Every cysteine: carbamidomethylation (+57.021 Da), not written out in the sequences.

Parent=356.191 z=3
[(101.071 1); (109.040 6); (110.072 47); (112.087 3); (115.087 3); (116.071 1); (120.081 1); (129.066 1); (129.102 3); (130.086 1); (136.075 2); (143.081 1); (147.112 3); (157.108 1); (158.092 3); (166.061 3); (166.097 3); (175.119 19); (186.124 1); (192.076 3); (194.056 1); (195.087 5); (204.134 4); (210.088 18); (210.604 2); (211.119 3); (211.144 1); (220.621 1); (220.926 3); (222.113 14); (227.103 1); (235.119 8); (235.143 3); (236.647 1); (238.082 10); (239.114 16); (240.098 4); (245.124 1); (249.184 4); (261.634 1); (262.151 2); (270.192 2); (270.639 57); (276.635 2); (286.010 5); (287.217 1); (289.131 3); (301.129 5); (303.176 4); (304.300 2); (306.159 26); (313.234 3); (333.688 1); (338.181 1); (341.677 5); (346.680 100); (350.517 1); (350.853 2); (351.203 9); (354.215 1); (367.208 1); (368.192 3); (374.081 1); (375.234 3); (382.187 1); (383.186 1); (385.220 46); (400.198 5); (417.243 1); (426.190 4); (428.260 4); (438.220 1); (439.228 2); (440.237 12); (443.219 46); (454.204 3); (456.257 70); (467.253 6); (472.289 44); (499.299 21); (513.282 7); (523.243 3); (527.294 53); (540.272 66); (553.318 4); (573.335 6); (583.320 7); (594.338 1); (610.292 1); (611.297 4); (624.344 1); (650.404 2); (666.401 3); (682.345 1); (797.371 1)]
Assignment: RLDAAPHMR 0.99
PTMs: none
Calculated monoisotopic mass: 1065.5502 Da
Share of listed intensity explained: 59%
Bond coverage: 7 of 8
Protein: Zinc finger BED domain-containing protein 5 (ZBED5, Q49AG3)
Fragment annotation:
ion	m/z
y1	175.119
y2	306.159
y3	443.219
y3++	222.113
y4	540.272
y4++	270.639
y6	682.345
y6++	341.677
y7	797.371
b2	270.192
b3	385.220
b4	456.257
b5	527.294
b6	624.344
y1-H2O	157.108
y1-NH3	158.092
y2-NH3	289.131
y3-NH3	426.190
y4-NH3	523.243
b3-H2O	367.208
b3-NH3	368.192
b4-NH3	439.228
a4	428.260
a5	499.299
precursor-NH3+++	350.517
int. AA-CO	115.087
int. AA	143.081
int. PH	235.119
immonium H	110.072
immonium R-NH3	112.087
precursor-NH3+++ isotope	350.853

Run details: Material from Homo sapiens was analysed. The sample: strain: U2OS; material: cells; method: Q Exactive HF; fraction: F4. Digest: trypsin. Fragmentation was done with HCD.